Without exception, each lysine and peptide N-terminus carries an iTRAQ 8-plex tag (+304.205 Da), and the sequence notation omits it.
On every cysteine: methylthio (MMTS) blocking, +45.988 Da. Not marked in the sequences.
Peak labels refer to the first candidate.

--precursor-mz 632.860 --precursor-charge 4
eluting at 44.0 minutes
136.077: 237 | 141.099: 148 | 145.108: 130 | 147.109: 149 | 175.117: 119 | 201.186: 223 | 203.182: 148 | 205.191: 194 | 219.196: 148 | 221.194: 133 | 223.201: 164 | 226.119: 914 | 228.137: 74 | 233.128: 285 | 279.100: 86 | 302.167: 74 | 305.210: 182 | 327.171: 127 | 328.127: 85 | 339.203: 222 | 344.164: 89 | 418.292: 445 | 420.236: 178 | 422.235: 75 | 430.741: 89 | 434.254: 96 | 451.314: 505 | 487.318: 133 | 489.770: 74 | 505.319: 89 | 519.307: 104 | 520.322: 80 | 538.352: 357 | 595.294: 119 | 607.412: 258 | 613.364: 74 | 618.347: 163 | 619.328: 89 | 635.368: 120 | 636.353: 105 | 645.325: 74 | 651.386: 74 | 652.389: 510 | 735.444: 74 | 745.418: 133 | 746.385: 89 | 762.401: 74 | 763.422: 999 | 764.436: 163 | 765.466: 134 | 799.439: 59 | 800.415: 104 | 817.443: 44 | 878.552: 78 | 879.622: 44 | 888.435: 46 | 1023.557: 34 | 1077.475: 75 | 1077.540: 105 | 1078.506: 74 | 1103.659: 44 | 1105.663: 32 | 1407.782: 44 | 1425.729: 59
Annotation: Imm-Y = 136.077, internal TTV = 302.167, intact tag = 305.210, b1+ = 418.292, y1+ = 451.314, b2-H2O+ = 487.318, b2+ = 505.319, y2+ = 538.352, y3-NH3+ = 635.368, y3+ = 652.389, b5-H2O+ = 745.418, b5-NH3+ = 746.385, b5+ = 763.422, y4+ = 765.466, y5+ = 878.552, y7+ = 1103.659, b11+ = 1425.729
Likeliest peptide: LSGSNPYTTVTPQIINSK [99%]
Elemental formula: C98[13C]14H186N28[15N]2O35
Calculated mass: 2527.4107 Da
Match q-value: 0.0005

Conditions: Biological source: Homo sapiens. Sample details: strain: Calu-3; material: cells. Digestion was done with trypsin. The mass spectrometer used for acquisition was TripleTOF 5600.